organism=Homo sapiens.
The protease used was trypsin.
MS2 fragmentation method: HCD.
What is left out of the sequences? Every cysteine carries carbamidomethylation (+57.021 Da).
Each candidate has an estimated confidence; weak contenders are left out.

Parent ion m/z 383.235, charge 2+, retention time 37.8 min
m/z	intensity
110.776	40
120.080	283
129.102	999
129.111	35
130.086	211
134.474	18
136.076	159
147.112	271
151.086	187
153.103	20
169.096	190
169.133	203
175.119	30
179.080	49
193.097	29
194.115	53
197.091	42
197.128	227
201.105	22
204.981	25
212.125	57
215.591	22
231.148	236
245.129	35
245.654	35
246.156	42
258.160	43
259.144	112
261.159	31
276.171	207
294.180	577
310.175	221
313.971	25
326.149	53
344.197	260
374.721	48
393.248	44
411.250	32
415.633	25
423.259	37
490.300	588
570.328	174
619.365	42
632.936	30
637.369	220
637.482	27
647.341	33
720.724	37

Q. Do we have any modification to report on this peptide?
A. The answer is no.

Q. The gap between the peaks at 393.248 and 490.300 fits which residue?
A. The difference is 97.052, which corresponds to proline (P), residue mass 97.053.

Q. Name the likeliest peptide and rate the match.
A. KFPVFK, 99%

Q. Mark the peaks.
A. 120.080 imm F, 129.102 y1-H2O, 130.086 y1-NH3, 147.112 y1, 169.133 internal-PV-CO, 197.128 internal-PV, 245.129 internal-FP, 245.654 y4^2, 258.160 b2-H2O, 259.144 b2-NH3, 276.171 b2, 294.180 y2, 344.197 internal-FPV, 374.721 parent-NH3^2, 393.248 y3, 490.300 y4, 637.369 y5

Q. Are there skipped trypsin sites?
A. After K1; 1 in total.

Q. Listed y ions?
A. y1, y2, y3, y4 and y5.

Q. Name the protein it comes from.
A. Cystatin-B (CSTB, P04080), residues 34 to 39.